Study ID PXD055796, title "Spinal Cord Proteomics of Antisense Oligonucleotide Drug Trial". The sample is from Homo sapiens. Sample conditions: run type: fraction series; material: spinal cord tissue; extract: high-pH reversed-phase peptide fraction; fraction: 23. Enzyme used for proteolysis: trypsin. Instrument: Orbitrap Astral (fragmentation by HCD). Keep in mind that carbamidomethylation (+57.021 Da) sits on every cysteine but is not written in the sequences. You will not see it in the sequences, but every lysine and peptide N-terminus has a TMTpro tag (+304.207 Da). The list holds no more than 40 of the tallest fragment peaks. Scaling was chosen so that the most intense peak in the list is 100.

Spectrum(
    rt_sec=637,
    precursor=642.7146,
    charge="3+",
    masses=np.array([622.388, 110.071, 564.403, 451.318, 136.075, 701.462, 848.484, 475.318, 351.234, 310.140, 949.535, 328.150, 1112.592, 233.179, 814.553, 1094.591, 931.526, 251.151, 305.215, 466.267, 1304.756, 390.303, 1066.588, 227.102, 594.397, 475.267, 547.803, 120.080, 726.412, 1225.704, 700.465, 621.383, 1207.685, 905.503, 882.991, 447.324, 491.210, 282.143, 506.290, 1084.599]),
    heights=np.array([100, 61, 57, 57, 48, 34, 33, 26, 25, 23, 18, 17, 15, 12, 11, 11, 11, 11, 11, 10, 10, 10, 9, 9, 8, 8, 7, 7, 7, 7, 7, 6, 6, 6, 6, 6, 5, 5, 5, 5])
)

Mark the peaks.
110.071 immonium H
120.080 immonium F
136.075 immonium Y
227.102 internal-PE
251.151 internal-IH
305.215 tag ion
310.140 internal-PET-H2O
328.150 internal-PET
351.234 y3++
447.324 a2
451.318 y1
475.318 b2
491.210 internal-PETY
564.403 y2
594.397 a3
622.388 b3
701.462 y3
726.412 y9++
814.553 y4
848.484 b5
931.526 b6-H2O
949.535 b6
1084.599 a7
1094.591 b7-H2O
1112.592 b7
1304.756 y8

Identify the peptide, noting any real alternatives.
{"GIFPETYIHLK": "99%"}

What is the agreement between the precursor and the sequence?
The mass error is -2.7 ppm, as the calculated m/z is 642.7163.

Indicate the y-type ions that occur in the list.
y1, y2, y3, y4, y8 and y9.

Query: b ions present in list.
b2, b3, b5, b6 and b7.